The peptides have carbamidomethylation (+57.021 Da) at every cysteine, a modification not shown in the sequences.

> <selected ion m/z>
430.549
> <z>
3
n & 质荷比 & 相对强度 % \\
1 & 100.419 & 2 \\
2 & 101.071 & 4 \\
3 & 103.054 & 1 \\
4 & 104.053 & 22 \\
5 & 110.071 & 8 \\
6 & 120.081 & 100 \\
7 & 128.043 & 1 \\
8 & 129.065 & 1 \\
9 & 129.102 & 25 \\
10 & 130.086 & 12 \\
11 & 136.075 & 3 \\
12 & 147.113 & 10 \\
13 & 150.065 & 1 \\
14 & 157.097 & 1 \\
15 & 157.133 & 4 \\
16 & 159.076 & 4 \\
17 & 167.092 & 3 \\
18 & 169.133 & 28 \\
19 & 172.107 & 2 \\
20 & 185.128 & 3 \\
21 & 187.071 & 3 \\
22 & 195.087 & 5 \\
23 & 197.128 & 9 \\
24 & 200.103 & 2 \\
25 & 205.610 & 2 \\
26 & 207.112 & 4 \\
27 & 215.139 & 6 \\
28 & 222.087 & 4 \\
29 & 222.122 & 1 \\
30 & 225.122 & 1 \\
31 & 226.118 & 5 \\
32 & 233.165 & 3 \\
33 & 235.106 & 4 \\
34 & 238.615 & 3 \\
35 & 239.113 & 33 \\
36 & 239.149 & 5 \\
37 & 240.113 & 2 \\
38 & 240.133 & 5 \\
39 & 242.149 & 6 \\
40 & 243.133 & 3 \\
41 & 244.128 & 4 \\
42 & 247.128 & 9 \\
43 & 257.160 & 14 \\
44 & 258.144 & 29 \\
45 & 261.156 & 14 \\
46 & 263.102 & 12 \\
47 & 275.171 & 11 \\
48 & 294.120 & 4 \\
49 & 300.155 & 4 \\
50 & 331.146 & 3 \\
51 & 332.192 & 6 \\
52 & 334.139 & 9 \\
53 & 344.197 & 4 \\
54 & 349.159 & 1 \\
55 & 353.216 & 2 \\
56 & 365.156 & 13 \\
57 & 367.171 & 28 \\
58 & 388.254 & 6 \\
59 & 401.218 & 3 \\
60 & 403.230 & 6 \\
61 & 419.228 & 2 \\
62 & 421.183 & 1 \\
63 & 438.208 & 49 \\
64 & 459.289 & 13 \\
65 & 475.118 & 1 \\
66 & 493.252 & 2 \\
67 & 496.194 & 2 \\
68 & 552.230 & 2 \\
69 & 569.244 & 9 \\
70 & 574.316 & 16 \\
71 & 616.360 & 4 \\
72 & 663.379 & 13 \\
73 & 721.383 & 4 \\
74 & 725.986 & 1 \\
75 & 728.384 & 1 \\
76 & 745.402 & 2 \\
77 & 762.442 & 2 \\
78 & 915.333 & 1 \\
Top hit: THQAMFDAIQK
Reliability: almost certain
Other possibilities: nothing close
Intensity explained: 69%; Bonds covered: 9 of 10; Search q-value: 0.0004; Precursor neutral mass: 1288.625 Da; Order not fixed by the main ion series: T1-H2
Peak assignments: imm(F) 120.081 | b_4 438.208 | b_2 239.113 | y_2-NH3 258.144 | b_3 367.171 | y_1-H2O 129.102 | imm(M) 104.053 | y_5 574.316 | y_2-H2O 257.160 | y_4 459.289 | y_1-NH3 130.086 | int. FD 263.102 | y_2 275.171 | y_1 147.113 | int. FDA 334.139 | b_5 569.244 | imm(H) 110.071 | y_3 388.254 | int. IQ 242.149 | int. FD-CO 235.106 | y_6 721.383 | int. DA-CO 159.076 | imm(Q) 101.071 | int. AI-CO 157.133 | int. DAI 300.155 | int. AI 185.128 | int. DA 187.071 | int. QA 200.103 | int. QA-CO 172.107 | b_4-NH3 421.183 | b_3-H2O 349.159

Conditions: Digestion was done with trypsin. Data acquired on Q Exactive. Peaks come from MaxQuant's processed lists, in which most multiply charged fragments are given as 1+.